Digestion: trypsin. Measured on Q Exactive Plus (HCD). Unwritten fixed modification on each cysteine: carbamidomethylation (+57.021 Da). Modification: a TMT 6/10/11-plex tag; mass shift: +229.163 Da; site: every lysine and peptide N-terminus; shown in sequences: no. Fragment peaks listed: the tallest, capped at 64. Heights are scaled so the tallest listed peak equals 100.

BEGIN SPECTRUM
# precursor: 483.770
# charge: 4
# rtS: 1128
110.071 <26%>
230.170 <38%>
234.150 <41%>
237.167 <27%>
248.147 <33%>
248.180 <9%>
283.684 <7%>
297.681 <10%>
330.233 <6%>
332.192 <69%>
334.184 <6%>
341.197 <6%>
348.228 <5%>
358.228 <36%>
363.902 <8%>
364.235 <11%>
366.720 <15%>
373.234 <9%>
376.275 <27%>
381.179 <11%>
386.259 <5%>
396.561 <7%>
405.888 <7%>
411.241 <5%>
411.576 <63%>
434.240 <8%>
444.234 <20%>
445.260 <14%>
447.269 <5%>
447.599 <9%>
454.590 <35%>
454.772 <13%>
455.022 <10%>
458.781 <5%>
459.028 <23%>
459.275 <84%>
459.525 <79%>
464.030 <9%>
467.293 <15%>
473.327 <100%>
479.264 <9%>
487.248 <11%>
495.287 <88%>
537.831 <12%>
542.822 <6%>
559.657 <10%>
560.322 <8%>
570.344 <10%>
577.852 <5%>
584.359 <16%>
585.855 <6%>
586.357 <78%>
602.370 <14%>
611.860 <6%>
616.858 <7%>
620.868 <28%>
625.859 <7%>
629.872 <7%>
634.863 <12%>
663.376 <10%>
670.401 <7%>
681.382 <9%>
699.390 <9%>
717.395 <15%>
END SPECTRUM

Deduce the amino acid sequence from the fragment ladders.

The neutral mass of the precursor (m/z 483.770, 4+) is 1931.051 Da.

The y series goes from the C-terminus, and its starting value is water plus a proton (19.018):
y1 376.275: +357.257 = K(+229.16)
y2 473.327: +97.052 = P
y3 602.370: +129.043 = E
y4 717.395: +115.025 = D
Step from the final y ion to the whole peptide (MH+): 1214.66 = a gap of unknown composition

b series, N-terminal end first, starting from the mass of a proton (1.007):
b1 358.228: +357.221 = Q with the terminal +229.16
b2 495.287: +137.059 = H

The complement of y 717.395 lies 720.38 from b 495.287: a gap of unknown composition

Partial sequence: QH<720.38>DEPK.

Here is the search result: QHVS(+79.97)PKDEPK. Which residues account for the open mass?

VS(+79.97)PK(+229.16) accounts for the 720.38 gap (calc. 720.377).
The peptide's calculated mass is 1931.049 Da.

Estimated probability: 99%
Peak labels: 376.275 is y1 +K | 473.327 is y2 +P | 237.167 is y2^2+ | 602.370 is y3 +E | 717.395 is y4 +D | 537.831 is y5^2+ +K | 586.357 is y6^2+ +P | 358.228 is b1 +Q | 495.287 is b2 +H | 248.147 is b2^2+ | 297.681 is b3^2+ +V | 381.179 is b4^2+ +S(+79.97) | 405.888 is b6^3+ +PK | 444.234 is b7^3+ +D | 487.248 is b8^3+ +E | 584.359 is y3-H2O | 699.390 is y4-H2O | 620.868 is y7-H3PO4^2+ | 670.401 is y8-H3PO4^2+ | 663.376 is b4-H3PO4 | 332.192 is b4-H3PO4^2+ | 616.858 is b7-H3PO4^2+ | 681.382 is b8-H3PO4^2+ | 330.233 is a1 | 467.293 is a2 | 459.275 is parent-H3PO4^4+ | 479.264 is parent-H2O^4+ | 570.344 is internal PKD | 110.071 is H immonium | 230.170 is intact tag | 459.525 is parent-H3PO4^4+ isotope